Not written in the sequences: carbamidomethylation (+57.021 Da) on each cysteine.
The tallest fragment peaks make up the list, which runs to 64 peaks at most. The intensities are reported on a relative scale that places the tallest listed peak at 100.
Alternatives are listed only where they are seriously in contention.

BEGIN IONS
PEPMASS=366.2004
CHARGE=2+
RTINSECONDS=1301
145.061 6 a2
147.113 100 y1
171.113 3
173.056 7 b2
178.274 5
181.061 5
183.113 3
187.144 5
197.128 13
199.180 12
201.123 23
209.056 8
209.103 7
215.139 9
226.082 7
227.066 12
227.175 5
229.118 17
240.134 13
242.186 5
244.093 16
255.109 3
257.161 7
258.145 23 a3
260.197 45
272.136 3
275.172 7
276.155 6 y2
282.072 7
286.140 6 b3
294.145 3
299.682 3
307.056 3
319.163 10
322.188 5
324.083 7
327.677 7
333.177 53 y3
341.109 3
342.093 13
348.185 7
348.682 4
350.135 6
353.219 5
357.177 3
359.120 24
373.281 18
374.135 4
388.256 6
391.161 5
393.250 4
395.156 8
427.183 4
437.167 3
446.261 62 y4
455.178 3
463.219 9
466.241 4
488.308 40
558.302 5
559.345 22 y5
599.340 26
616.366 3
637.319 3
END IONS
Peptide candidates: {"GDILGEK": "about even, 60%"}
Observed mass: 730.386 Da

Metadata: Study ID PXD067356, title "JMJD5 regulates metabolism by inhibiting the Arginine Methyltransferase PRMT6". Organisms in this study: Homo sapiens and Mus musculus. Sample details: genotype: JMJD5 wild type. The peptides come from proteins digested with trypsin. Fragmentation was carried out by HCD, with Orbitrap Fusion Lumos as the instrument.